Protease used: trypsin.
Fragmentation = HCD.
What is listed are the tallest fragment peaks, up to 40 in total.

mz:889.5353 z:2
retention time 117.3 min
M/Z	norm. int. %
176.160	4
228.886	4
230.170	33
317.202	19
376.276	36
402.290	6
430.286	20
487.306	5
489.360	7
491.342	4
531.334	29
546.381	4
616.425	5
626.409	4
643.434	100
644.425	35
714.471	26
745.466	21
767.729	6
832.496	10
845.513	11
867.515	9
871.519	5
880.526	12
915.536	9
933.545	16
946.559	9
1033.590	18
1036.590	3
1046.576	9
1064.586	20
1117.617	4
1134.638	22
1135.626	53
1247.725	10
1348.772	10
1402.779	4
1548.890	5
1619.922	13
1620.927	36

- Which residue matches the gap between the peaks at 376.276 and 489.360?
  Gap: 113.084 | Match: leucine or isoleucine (L/I) | Residue mass: 113.084

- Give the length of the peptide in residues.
  The peptide is 13 residues long.

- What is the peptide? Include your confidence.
  [TMT6plex]-SLTLTSTMAPGIK[TMT6plex]
Confidence in the match: 90%

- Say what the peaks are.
  y1+ at 376.276, y2+ at 489.360, y3+ at 546.381, y4+ at 643.434, y5+ at 714.471, y6+ at 845.513, y7+ at 946.559, y8+ at 1033.590, y9+ at 1134.638, y10+ at 1247.725, y11+ at 1348.772, b1+ at 317.202, b2+ at 430.286, b3+ at 531.334, b4+ at 644.425, b5+ at 745.466, b6+ at 832.496, b7+ at 933.545, b8+ at 1064.586, b9+ at 1135.626, b12+ at 1402.779, b4-H2O+ at 626.409, b7-H2O+ at 915.536, b8-H2O+ at 1046.576, b9-H2O+ at 1117.617, a2+ at 402.290, a4+ at 616.425, a8+ at 1036.590, prec-H2O++ at 880.526, cleaved tag at 230.170

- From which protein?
  Large ribosomal subunit protein uL1 (rplA, A0A0D6U4U2), residues 211 to 223.

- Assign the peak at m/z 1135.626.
  m/z 1135.626 = b9+; the first 9 residues (SLTLTSTMA), charge 1+.

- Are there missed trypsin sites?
  None.

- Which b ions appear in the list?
  b1, b2, b3, b4, b5, b6, b7, b8, b9 and b12.